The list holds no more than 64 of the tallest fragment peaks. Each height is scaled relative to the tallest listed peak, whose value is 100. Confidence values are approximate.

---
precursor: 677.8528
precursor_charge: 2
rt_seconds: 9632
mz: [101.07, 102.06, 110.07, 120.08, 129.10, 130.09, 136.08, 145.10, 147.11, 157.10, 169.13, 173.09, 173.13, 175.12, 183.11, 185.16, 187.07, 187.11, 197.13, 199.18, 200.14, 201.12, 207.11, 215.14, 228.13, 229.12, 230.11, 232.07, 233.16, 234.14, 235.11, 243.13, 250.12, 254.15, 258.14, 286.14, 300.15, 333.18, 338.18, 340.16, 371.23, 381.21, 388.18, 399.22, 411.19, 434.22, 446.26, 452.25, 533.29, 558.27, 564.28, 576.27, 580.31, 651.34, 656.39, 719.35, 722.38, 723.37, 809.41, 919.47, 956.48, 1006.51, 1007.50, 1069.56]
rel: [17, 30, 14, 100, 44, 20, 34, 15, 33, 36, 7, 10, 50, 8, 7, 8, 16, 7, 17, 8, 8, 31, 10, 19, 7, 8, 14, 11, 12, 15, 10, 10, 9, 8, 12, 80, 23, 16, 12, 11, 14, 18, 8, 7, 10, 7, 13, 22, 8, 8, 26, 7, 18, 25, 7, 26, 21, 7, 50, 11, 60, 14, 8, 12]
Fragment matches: 102.06 = imm. E; 120.08 = imm. F; 129.10 = a2; 130.09 = y1-NH3; 147.11 = y1; 157.10 = b2; 187.07 = int GE; 207.11 = int FS-CO; 215.14 = int EI-CO; 230.11 = int SAA; 234.14 = y2; 235.11 = int FS; 243.13 = int EI; 258.14 = a3; 286.14 = b3; 300.15 = int GEI; 371.23 = a4; 381.21 = y3; 399.22 = b4; 452.25 = y4; 580.31 = y6; 651.34 = y7; 722.38 = y8; 809.41 = y9; 956.48 = y10; 1069.56 = y11
Call: VGEIFSAAGAAFSK (prob. 0.99)
Elemental formula: C62H95N15O19 | Share of listed intensity explained: 59% | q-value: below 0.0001 | Protein match: BPTF-associated chromatin complex component 1 (zgc:103508, Q5PR52) | Protein positions: 8-21 | Measured neutral mass: 1353.691 Da | Stretches of unproven order: V1-G2, G9-A10

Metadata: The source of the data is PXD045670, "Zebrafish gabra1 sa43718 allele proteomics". Sampled organism(s): Danio rerio. Conditions of this sample: material: whole brain homogenate. The proteins underwent trypsin digestion. Tandem mass spectra were obtained on Q Exactive.